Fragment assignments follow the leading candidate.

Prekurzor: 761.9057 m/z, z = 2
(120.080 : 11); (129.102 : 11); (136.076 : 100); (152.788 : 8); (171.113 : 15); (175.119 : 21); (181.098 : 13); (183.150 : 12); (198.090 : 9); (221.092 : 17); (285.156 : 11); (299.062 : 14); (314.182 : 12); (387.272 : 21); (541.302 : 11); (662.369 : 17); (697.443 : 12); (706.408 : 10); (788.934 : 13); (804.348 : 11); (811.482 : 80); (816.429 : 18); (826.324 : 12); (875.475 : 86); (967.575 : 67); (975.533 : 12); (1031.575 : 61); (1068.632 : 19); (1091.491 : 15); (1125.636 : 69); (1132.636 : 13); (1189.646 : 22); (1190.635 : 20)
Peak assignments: 175.119 -> y1+, 387.272 -> y3+, 662.369 -> y5+, 875.475 -> y7+, 1031.575 -> y9+, 1132.636 -> y10+, 1189.646 -> y11+, 171.113 -> b2+, 697.443 -> y6-CH4SO+, 811.482 -> y7-CH4SO+, 967.575 -> y9-CH4SO+, 1125.636 -> y11-CH4SO+, 221.092 -> internal-GY, 136.076 -> immonium Y
Assignment: LGYGTGVNVM[Oxidation]QLVR, probability 99%
Calculated monoisotopic mass: 1521.7973 Da; Precursor error: -0.3 ppm; Bonds covered: 8 of 13; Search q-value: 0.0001; Observed mass: 1521.797 Da; Order not fixed by the main ion series: L1-G2, G6-V7, N8-V9, M10-Q11, L12-V13

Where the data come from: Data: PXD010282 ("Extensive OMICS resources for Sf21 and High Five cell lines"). Species in the dataset: Spodoptera frugiperda and Trichoplusia ni. Conditions of this sample: strain: High Five; material: cells; extract: tryptic peptides, high pH reversed-phase prefractionated; method: MaxQuant Andromeda peak list, HCD FTMS. Cleaved with trypsin. Processing: isotope clusters collapsed and converted to charge 1; other peaks left as measured.